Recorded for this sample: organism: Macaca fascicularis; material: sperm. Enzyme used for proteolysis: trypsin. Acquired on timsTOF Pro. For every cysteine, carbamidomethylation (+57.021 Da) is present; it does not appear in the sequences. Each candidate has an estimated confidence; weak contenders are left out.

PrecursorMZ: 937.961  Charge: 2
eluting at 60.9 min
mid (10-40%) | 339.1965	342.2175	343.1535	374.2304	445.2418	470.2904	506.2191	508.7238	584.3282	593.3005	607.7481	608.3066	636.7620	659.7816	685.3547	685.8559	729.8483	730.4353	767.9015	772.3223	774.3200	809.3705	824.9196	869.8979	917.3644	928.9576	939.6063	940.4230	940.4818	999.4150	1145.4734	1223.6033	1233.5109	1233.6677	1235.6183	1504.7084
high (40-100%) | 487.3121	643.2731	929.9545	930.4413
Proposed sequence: NDLYHEMIESGVINLK - moderate
Measured neutral mass: 1873.907 Da
Explained peaks:
- b(3), 343.15
- y(3), 374.23
- y(4)-17, 470.29
- y(4), 487.31
- b(4), 506.22
- b(8)(2+), 508.72
- b(10)-18(2+), 607.75
- y(11)-17(2+), 608.31
- b(11)-17(2+), 636.76
- b(5), 643.27
- y(12)(2+), 685.35
- y(12)(2+) iso1, 685.86
- y(7), 730.44
- b(6), 772.32
- p-18(2+), 928.96
- b(8)-17, 999.42
- b(9), 1145.47